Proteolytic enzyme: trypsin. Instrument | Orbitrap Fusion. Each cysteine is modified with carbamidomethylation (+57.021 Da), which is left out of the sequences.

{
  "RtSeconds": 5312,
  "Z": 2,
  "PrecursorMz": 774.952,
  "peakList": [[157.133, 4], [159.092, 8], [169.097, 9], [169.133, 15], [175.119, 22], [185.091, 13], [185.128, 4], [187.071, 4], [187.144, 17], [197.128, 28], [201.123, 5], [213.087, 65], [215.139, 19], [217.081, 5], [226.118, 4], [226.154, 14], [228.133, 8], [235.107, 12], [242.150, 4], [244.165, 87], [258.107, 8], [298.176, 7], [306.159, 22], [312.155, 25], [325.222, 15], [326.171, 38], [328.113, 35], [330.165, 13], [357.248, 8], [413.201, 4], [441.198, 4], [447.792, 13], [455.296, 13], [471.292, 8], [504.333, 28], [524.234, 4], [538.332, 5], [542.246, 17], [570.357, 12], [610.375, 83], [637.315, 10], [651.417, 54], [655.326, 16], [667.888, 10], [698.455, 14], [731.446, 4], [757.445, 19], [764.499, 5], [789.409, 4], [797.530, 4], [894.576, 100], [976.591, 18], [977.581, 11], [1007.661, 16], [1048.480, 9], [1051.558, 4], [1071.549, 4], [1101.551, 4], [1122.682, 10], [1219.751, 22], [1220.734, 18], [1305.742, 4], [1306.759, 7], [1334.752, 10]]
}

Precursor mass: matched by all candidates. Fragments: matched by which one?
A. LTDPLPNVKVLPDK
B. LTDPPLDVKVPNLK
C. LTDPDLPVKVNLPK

C

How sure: 99%
Ion assignments: {"185.091": "internal DP-CO", "187.144": "a2", "197.128": "b2-H2O", "213.087": "internal DP", "215.139": "b2", "217.081": "internal TD", "226.154": "y2-H2O", "228.133": "internal NL", "244.165": "y2", "312.155": "b3-H2O", "325.222": "internal PVK", "326.171": "internal PDL", "328.113": "internal DPD", "330.165": "b3", "357.248": "y3", "441.198": "internal DPDL", "447.792": "y8 2+", "455.296": "internal KVNL", "471.292": "y4", "504.333": "y9 2+", "524.234": "b5-H2O", "538.332": "internal PVKVN", "542.246": "b5", "570.357": "y5", "610.375": "y11 2+", "637.315": "b6-H2O", "651.417": "internal PVKVNL", "655.326": "b6", "667.888": "y12 2+", "698.455": "y6", "797.530": "y7", "894.576": "y8", "1007.661": "y9", "1122.682": "y10", "1219.751": "y11", "1305.742": "b12"}